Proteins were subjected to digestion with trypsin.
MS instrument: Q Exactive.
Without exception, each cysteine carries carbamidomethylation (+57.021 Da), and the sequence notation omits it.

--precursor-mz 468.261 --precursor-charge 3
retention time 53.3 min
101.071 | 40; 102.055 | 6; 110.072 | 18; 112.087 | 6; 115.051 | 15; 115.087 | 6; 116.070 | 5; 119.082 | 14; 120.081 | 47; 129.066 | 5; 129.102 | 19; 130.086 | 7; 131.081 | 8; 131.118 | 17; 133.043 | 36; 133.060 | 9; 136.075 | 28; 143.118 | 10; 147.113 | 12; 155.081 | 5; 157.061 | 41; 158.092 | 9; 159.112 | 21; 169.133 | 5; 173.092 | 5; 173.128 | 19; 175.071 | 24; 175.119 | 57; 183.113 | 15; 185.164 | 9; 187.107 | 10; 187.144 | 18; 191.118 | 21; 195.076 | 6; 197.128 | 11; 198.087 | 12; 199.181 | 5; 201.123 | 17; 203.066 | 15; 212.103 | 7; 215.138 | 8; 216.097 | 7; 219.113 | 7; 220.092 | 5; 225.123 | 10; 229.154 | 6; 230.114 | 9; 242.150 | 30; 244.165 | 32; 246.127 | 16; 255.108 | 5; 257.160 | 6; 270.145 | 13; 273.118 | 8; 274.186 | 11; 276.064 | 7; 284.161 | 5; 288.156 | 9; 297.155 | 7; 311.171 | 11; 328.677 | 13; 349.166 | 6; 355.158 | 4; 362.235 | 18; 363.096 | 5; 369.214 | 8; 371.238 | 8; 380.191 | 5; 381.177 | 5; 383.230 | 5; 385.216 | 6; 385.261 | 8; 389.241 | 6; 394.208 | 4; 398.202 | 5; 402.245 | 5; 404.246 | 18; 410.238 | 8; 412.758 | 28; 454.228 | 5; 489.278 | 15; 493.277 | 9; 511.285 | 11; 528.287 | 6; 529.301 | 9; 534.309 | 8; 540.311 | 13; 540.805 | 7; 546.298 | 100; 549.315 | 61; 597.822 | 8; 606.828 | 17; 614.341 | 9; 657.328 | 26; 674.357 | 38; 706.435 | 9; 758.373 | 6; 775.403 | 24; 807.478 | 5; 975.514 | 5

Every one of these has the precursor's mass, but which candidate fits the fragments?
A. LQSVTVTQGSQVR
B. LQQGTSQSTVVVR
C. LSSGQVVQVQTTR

A

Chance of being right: 99%
Ions assigned:
101.071  Q immonium
112.087  R-NH3 immonium
158.092  y1-NH3
175.119  y1
225.123  b2-NH3
242.150  b2
255.108  int. QGS-H2O
257.160  y2-NH3
270.145  int. SVT-H2O
273.118  int. QGS
274.186  y2
288.156  int. SVT
311.171  b3-H2O
328.677  y6-H2O++
385.216  y3-NH3
402.245  y3
410.238  b4-H2O
489.278  y4
511.285  b5-H2O
528.287  y5-H2O
529.301  b5
546.298  y5
657.328  y6-NH3
674.357  y6
758.373  y7-NH3
775.403  y7
975.514  y9